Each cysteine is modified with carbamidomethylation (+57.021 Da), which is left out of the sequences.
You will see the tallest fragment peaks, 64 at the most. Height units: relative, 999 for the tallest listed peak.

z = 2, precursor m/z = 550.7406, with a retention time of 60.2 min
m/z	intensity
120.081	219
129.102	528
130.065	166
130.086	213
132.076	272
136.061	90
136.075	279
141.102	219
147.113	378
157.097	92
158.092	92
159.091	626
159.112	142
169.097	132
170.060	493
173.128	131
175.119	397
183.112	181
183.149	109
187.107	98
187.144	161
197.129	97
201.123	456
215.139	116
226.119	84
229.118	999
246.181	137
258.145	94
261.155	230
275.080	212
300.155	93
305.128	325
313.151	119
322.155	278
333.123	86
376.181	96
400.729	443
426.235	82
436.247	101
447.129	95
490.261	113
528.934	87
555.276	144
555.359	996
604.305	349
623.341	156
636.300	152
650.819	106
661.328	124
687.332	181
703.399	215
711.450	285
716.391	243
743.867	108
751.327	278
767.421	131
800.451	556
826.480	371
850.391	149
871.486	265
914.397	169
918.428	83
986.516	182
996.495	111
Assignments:
y1 147.113
y2 261.155
y3 376.181
y5 636.300
y6 751.327
y7 914.397
y1-H2O 129.102
y1-NH3 130.086
y6-CH4SO 687.332
y7-CH4SO 850.391
a2 322.155
imm Y 136.075
imm W 159.091
Candidate peptides:
* WYDLM(ox)DNK, secure, 99%
Modifications: oxidation on M5
Elemental formula: C49H69N11O16S
Monoisotopic mass: 1099.4644 Da
Mass error: +2.0 ppm
Backbone bonds with an ion: 6 of 7
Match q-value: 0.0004
Source protein: Extended synaptotagmin-1 (ESYT1, Q9BSJ8)
Protein positions: 1092-1099
Species: Homo sapiens
Observed mass: 1099.467 Da

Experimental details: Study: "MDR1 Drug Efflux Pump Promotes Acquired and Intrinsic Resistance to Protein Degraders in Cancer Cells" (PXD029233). Sample species: Homo sapiens. Conditions of this sample: strain: SUM159; material: cancer cells; resistance: MZ1-resistant; extract: total proteome. Digestion protease: trypsin. Fragmentation: HCD.